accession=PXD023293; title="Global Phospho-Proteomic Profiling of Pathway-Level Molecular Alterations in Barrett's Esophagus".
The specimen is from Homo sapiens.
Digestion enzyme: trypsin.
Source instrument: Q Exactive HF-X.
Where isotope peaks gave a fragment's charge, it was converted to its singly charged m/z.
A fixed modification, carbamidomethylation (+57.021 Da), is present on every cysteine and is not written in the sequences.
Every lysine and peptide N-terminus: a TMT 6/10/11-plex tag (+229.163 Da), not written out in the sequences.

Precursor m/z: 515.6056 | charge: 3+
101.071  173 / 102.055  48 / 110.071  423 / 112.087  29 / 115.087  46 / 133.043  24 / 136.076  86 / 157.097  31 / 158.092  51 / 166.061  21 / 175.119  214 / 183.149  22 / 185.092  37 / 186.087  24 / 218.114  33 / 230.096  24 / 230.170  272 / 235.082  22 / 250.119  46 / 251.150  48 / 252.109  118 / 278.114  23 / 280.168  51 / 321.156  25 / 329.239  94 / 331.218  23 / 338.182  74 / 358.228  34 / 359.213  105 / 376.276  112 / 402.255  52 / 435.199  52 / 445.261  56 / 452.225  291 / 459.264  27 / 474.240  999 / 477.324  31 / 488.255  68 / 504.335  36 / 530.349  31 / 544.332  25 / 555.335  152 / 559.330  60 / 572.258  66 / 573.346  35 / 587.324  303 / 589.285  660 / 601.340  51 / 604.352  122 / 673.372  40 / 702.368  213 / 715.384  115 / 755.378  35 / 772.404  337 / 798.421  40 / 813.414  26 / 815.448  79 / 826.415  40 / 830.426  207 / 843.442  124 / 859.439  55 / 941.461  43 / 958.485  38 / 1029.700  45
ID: EDIQGALHNYR
Estimated probability: 99%
Runners-up: n/a
Molecular formula: C64[13C]4H106N19[15N]O21
Precursor error: +0.2 ppm
Organism: Homo sapiens
Measured neutral mass: 1543.795 Da
Stretches of unproven order: none
Fragment matches:
101.071  imm. Q
102.055  imm. E
110.071  imm. H
112.087  imm. R-NH3
136.076  imm. Y
158.092  y1-NH3
175.119  y1
186.087  int(QG)
230.170  tag ion
250.119  int(NY-CO)
251.150  int(LH)
252.109  int(HN)
278.114  int(NY)
321.156  y2-NH3
331.218  a1
338.182  y2
359.213  b1
435.199  y3-NH3
452.225  y3
474.240  b2
559.330  a3
572.258  y4-NH3
587.324  b3
589.285  y4
702.368  y5
715.384  b4
755.378  b5-NH3
772.404  b5
815.448  a6
826.415  b6-NH3
830.426  y7
843.442  b6
941.461  y8-NH3
958.485  y8